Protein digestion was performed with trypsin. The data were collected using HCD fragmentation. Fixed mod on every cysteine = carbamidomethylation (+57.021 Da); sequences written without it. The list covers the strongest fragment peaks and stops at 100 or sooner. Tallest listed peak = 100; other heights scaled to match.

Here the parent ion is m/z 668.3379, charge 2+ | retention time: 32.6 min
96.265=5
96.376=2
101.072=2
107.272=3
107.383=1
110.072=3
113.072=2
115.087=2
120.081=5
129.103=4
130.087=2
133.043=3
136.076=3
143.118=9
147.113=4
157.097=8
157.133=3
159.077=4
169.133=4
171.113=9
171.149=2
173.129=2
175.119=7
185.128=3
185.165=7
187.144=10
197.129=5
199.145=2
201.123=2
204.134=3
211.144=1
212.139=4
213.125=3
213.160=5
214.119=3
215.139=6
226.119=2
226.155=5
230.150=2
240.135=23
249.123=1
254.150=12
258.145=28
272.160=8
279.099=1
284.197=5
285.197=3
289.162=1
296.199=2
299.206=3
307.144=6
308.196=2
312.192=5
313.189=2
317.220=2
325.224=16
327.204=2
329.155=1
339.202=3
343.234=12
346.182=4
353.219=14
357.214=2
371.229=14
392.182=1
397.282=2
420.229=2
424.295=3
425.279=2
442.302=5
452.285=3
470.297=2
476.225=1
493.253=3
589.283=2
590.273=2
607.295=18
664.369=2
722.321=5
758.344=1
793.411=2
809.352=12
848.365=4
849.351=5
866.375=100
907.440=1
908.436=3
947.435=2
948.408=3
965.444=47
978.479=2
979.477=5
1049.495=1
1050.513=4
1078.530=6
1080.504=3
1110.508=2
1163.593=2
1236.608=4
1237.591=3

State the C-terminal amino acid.
Arginine (R).

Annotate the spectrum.
175.119 (y1 +R), 289.162 (y2 +N), 346.182 (y3 +G), 493.253 (y4 +F), 607.295 (y5 +N), 722.321 (y6 +D), 809.352 (y7 +S), 866.375 (y8 +G), 965.444 (y9 +V), 1078.530 (y10 +L), 1236.608 (y12 +GT), 157.097 (b2 +VG), 258.145 (b3 +T), 371.229 (b4 +L), 470.297 (b5 +V), 329.155 (y3-NH3), 476.225 (y4-NH3), 590.273 (y5-NH3), 848.365 (y8-H2O), 849.351 (y8-NH3), 947.435 (y9-H2O), 240.135 (b3-H2O), 353.219 (b4-H2O), 452.285 (b5-H2O), 129.103 (a2), 230.150 (a3), 343.234 (a4), 442.302 (a5), 159.077 (internal GT), 185.165 (internal LV-CO), 187.144 (internal TL-CO), 197.129 (internal TL-H2O), 213.160 (internal LV), 215.139 (internal TL), 254.150 (internal GTL-H2O), 272.160 (internal GTL), 357.214 (internal LVGS), 120.081 (immonium F)

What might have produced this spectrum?
VGTLVGSDNFGNR
Probability correct: 99%
Looks chimeric with: GILAADESTGTIGK (2+), giving 147.113 (y1), 171.113 (b2), 204.134 (y2), 284.197 (b3), 317.220 (y3), 907.440 (y9), 978.479 (y10)